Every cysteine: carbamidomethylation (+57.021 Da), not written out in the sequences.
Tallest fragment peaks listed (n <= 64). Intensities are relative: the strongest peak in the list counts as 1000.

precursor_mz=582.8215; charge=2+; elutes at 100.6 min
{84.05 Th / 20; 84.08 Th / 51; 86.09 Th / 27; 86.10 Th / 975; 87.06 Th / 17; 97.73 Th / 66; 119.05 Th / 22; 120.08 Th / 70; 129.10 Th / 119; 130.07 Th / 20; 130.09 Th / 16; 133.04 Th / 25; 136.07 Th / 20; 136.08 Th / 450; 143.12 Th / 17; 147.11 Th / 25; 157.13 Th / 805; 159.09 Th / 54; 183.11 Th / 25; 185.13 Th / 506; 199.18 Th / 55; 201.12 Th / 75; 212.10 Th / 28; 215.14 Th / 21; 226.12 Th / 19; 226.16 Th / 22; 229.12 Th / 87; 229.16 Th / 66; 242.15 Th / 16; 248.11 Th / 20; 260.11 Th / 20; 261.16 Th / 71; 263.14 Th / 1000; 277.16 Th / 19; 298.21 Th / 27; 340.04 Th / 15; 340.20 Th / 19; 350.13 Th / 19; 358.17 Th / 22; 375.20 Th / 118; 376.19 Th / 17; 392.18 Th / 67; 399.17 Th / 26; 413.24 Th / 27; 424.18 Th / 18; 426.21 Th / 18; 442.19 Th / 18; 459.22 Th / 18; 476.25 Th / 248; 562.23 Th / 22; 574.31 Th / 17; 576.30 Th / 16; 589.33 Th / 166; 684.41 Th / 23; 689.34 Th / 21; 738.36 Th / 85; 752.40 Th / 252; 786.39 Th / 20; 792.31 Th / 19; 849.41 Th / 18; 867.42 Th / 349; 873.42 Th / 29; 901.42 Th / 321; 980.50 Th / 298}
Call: ALLDYLTNNK, 0.99
Modifications: none
Formula: C52H85N13O17
Theoretical neutral mass: 1163.6186 Da
Bonds covered: 8 of 9
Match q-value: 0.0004
Source protein: Vitellogenin (NEMVEDRAFT_v1g205229, A7S177)
Location: 50-59
Taxon: Nematostella vectensis
Observed mass: 1163.628 Da
Specificity: one end was not made by the enzyme
Peak assignments:
84.08,immonium K-NH3
86.10,immonium L/I
87.06,immonium N
129.10,y1-H2O
130.09,y1-NH3
136.08,immonium Y
147.11,y1
157.13,a2
185.13,b2
201.12,internal LD-CO
215.14,internal LT
229.12,internal LD
261.16,y2
277.16,internal YL
298.21,b3
358.17,y3-NH3
375.20,y3
392.18,internal LDY
413.24,b4
459.22,y4-NH3
476.25,y4
574.31,prec-NH3²⁺
576.30,b5
589.33,y5
752.40,y6
849.41,y7-H2O
867.42,y7
980.50,y8

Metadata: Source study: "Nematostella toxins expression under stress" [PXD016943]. Source organism: Nematostella vectensis. The sample: material: whole polyps (3 females pooled); strain: North Carolina population; treatment: control (20 °C, normal conditions). Digest: trypsin. Acquisition: HCD on Q Exactive.